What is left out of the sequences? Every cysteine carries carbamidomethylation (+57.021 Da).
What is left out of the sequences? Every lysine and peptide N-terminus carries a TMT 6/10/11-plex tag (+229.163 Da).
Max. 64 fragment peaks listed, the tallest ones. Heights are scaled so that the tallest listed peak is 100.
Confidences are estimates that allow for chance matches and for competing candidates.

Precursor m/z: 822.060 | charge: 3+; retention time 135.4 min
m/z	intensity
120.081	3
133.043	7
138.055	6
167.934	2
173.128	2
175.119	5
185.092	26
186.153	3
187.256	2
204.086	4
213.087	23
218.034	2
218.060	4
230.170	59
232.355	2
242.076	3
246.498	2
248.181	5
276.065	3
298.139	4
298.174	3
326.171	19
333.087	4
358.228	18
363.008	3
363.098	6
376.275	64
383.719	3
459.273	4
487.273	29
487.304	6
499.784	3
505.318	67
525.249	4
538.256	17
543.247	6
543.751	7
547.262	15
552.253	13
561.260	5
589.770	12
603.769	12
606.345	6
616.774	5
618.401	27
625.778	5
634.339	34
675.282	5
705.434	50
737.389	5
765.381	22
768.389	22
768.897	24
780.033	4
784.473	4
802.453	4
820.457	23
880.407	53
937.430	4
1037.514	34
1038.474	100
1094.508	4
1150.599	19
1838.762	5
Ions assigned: {"376.28": "y1 +K", "505.32": "y2 +E", "618.40": "y3 +I", "705.43": "y4 +S", "820.46": "y5 +D", "1037.51": "y7 +GC", "1150.60": "y8 +L", "358.23": "b1 +Q", "487.27": "b2 +E", "634.34": "b3 +F", "765.38": "b4 +M", "880.41": "b5 +D", "937.43": "b6 +G", "487.30": "y2-H2O", "802.45": "y5-H2O", "459.27": "a2", "606.35": "a3", "737.39": "a4", "218.06": "internal GC", "276.07": "internal CD", "333.09": "internal GCD", "363.10": "internal CDS", "120.08": "Imm-F", "133.04": "Imm-C(cam)", "230.17": "tag ion"}
Proposed sequence: QEFMDGM[Oxidation]TELGCDSIEK - 90%
PTMs: oxidation on M7 | Molecular formula: C97[13C]8H168N22[15N]2O37S3 | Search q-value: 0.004 | Protein: DCN1-like protein 1 (DCUN1D1, Q96GG9) | Residues: 120-136 | Species: Homo sapiens | Order taken from the database: M7-E9, G11-C12

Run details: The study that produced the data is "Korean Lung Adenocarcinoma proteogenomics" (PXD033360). Organism of origin: Homo sapiens. Recorded for this sample: material: lung tissue; clinical group: never-smoker lung adenocarcinoma without EGFR or ALK alteration; extract: tryptic peptides, high-pH reversed-phase fraction, global proteome; fraction: 22. Protease for the digest: trypsin. Instrument: Q Exactive; fragmentation: HCD.